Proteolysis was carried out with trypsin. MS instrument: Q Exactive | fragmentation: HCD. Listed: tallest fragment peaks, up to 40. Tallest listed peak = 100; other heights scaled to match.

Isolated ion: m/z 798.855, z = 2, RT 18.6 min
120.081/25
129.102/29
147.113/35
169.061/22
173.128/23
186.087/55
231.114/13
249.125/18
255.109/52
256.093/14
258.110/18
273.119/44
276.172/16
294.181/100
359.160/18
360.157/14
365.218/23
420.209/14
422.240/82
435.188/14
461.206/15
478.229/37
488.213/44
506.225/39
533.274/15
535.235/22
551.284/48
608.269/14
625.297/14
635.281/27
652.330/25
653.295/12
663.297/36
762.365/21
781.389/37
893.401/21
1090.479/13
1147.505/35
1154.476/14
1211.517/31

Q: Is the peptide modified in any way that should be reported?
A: Yes. To report: oxidation on M8.

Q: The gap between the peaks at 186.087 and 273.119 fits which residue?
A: The match is serine (S): gap 87.032, residue mass 87.032.

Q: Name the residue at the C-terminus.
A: Lysine [K].

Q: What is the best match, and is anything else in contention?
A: GQSLGGGM[Oxidation]MVQDDSAK (95%)

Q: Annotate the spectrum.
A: 129.102 = y1-H2O | 147.113 = y1 | 169.061 = b2-NH3 | 186.087 = b2 | 255.109 = b3-H2O | 256.093 = b3-NH3 | 273.119 = b3 | 420.209 = y4 | 535.235 = y5 | 663.297 = y6 | 762.365 = y7 | 893.401 = y8 | 1090.479 = y11-CH4SO | 1147.505 = y12-CH4SO | 1154.476 = y11 | 1211.517 = y12

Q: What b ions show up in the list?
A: b2 and b3.

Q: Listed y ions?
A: y1, y4, y5, y6, y7, y8, y11 and y12.

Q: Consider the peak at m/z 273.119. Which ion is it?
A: The signal at m/z 273.119 corresponds to b3, namely the first 3 residues (GQS), charge 1+.